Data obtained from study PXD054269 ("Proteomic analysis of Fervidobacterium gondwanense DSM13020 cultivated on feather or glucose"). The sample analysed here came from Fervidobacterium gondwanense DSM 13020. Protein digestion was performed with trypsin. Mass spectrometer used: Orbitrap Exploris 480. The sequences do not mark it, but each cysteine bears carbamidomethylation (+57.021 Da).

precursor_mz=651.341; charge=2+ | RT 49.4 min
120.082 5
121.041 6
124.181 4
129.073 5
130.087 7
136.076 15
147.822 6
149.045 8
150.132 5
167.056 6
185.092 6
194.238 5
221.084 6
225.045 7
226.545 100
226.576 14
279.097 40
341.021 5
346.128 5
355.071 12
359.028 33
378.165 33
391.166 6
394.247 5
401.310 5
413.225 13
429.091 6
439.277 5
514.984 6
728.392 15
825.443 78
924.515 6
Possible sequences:
  YDVVPPNIQEK [good, 90%]
Modified residues: none
Molecular formula: C59H92N14O19
Calculated mass: 1300.6663 Da
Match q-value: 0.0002
Protein's organism: Fervidobacterium gondwanense
Measured neutral mass: 1300.667 Da
Order not fixed by the main ion series: Y1-D2, P6-K11
Ions assigned: y1-17 (130.087), immonium Y (136.076), b2 (279.097), b3 (378.165), y7(2+) (413.225), y6 (728.392), y7 (825.443), y8 (924.515)